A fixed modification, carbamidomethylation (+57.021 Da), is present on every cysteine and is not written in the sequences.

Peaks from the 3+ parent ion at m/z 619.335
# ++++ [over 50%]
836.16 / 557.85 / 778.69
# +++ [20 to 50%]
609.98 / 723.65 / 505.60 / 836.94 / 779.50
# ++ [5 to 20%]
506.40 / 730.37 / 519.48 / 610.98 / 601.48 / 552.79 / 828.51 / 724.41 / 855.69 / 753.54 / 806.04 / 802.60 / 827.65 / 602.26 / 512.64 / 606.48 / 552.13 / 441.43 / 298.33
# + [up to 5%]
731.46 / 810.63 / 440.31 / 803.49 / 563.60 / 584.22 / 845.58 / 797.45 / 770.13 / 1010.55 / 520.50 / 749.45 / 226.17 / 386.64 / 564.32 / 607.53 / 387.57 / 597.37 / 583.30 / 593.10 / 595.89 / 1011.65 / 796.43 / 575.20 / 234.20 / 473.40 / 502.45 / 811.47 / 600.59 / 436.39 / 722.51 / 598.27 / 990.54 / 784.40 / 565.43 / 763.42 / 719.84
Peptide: GKPQPFKVEDQENIVK, very high, 99%
PTMs: none | Share of listed intensity explained: 50% | Bonds covered: 9 of 15 | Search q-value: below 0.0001 | Observed mass: 1854.983 Da | Residues whose order the peaks leave open: G1-K2, P3-Q4, P5-F6, K7-E9, Q11-E12
What each peak is: 473.40 is y4; 519.48 is y13-H2O^3; 557.85 is y14^3; 601.48 is y10^2; 723.65 is y12^2; 730.37 is y6; 731.46 is y6 13C; 749.45 is b13^2; 778.69 is y13-H2O^2; 806.04 is b14^2; 828.51 is y7-NH3; 836.16 is y14^2; 845.58 is y7; 855.69 is b15^2

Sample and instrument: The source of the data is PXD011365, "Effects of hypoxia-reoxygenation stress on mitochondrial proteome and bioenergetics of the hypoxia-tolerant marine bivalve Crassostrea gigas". Taxonomy: Magallana gigas. Experimental condition: material: gill mitochondria; extract: phosphoprotein-enriched mitochondrial proteins. The digest was prepared with trypsin. Fragment m/z values are accurate only to about 0.5.